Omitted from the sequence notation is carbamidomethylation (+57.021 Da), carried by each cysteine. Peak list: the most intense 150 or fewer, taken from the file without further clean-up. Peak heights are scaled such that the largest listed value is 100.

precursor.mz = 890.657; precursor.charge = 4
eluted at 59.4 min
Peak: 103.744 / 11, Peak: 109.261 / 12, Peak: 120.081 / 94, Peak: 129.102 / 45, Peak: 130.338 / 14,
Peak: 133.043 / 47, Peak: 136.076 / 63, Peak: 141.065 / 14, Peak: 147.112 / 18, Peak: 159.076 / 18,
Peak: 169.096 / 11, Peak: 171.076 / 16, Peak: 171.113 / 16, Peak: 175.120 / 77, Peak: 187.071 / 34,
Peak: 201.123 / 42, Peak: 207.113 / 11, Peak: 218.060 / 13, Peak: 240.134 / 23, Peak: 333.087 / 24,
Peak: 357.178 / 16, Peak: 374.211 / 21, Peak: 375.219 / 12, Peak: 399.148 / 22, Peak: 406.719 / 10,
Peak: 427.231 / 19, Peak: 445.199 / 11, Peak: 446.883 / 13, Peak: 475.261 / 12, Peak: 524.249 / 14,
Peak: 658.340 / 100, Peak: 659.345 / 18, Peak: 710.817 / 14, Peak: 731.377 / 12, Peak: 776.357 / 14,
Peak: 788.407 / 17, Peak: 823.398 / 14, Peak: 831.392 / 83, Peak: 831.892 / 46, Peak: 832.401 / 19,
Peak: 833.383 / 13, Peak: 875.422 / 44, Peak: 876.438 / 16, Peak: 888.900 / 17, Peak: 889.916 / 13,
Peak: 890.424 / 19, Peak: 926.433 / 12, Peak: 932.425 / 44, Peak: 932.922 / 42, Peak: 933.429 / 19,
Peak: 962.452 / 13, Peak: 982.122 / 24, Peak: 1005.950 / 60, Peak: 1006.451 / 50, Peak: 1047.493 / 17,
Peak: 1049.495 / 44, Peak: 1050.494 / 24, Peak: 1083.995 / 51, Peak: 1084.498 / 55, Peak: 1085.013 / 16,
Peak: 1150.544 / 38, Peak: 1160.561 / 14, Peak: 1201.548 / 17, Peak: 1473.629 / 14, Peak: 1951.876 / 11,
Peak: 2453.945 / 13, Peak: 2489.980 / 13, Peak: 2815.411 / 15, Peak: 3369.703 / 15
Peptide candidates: unidentified
Measured neutral mass: 3558.599 Da

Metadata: Sample: Homo sapiens. Conditions of this sample: material: well-differentiated pediatric bronchial epithelial cell culture secretome; time: 96 hours post-infection. Enzyme: trypsin. Spectra were acquired by HCD fragmentation; the instrument was Q Exactive.